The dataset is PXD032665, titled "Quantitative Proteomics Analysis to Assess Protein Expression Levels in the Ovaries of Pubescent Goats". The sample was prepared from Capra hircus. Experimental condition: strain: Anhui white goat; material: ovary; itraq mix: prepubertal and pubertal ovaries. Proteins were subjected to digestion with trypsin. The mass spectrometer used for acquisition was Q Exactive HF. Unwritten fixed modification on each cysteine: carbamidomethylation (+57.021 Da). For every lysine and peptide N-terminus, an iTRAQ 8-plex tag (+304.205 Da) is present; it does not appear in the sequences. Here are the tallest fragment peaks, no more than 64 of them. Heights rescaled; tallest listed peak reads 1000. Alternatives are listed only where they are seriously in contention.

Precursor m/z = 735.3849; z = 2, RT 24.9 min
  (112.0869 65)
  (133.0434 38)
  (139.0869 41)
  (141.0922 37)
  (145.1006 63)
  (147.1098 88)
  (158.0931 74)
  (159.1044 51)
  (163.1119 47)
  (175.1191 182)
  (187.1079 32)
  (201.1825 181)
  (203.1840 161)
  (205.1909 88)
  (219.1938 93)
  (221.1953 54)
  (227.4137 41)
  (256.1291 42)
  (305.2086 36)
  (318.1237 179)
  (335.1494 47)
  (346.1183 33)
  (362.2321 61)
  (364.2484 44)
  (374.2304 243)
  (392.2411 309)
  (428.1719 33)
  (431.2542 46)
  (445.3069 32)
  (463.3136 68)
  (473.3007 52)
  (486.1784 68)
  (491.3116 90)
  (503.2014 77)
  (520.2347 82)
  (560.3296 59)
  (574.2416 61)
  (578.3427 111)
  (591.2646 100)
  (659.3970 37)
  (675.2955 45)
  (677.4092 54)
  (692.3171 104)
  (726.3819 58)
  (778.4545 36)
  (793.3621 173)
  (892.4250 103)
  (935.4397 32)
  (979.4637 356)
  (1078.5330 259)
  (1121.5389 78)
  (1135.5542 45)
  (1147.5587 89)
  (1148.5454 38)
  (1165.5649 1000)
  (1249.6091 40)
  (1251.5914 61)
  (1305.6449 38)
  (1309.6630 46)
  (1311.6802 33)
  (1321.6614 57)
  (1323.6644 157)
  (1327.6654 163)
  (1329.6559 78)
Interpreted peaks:
y1 175.12
y2 335.15
y4 520.23
y5 591.26
y6 692.32
y7 793.36
y8 892.43
y9 979.46
y10 1078.53
b1 392.24
b2 491.31
b3 578.34
b4 677.41
b5 778.45
y1-NH3 158.09
y2-NH3 318.12
y4-NH3 503.20
y5-NH3 574.24
y6-NH3 675.30
b2-H2O 473.30
b3-H2O 560.33
b4-H2O 659.40
a1 364.25
a2 463.31
precursor-H2O²⁺ 726.38
internal VS 187.11
internal GQC 346.12
imm(R-NH3) 112.09
imm(C(cam)) 133.04
Candidate: SVSVTTAGQCR
Certainty: confident
Mods: only the fixed ones; Formula: C52[13C]7H104N19[15N]O21S; Precursor error: -4.0 ppm; Bonds covered: 9 of 10; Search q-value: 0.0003; Protein's organism: Capra hircus; Precursor neutral mass: 1468.755 Da